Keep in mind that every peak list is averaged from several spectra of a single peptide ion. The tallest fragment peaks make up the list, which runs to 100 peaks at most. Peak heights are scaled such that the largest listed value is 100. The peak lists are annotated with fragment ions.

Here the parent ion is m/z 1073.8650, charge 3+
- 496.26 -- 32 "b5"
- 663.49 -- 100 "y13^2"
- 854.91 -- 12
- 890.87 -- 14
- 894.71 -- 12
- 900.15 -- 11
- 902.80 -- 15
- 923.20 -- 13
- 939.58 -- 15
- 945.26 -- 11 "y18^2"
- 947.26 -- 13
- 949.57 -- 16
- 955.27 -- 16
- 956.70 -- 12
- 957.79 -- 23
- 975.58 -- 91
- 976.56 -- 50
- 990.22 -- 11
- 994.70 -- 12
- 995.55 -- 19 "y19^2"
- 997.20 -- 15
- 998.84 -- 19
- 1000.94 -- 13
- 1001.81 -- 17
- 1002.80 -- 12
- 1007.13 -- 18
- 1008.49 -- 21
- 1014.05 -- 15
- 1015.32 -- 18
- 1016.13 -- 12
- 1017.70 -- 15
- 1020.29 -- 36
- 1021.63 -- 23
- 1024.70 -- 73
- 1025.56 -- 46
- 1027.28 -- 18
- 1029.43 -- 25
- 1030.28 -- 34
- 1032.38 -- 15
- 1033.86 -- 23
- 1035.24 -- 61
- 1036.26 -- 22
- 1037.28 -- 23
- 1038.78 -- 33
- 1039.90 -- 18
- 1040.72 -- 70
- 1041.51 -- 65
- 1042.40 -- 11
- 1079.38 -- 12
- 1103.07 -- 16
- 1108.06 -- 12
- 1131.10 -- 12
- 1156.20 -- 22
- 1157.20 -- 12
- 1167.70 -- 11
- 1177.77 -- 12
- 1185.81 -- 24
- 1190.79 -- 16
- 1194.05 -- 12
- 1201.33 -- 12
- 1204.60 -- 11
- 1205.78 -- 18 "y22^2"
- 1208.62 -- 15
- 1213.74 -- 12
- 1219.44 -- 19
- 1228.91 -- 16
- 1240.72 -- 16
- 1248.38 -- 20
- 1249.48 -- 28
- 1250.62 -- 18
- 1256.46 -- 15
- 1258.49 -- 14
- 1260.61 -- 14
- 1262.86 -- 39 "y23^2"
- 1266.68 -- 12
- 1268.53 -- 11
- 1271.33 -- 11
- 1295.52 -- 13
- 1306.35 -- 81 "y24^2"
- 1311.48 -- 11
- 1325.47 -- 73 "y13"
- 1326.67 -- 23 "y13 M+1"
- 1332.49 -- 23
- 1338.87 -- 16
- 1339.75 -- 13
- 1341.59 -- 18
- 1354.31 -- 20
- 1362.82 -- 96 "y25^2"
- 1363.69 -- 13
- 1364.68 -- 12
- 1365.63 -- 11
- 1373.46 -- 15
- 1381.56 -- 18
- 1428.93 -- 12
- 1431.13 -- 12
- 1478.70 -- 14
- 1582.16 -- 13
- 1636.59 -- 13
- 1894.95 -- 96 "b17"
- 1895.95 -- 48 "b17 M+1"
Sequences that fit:
1. Q(pyro)AEAILSNQEYTLAHLEPPDSLEAAEAGIR (probable)
Formula: C140H219N37O50
Theoretical neutral mass: 3218.5732 Da
Stretches of unproven order: Q1-I5, Q9-Y11, L13-E17, P18-R30

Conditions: The biological source of the sample is Plasmodium falciparum. The method of fragmentation was CID. Fragment m/z values are accurate only to about 0.5.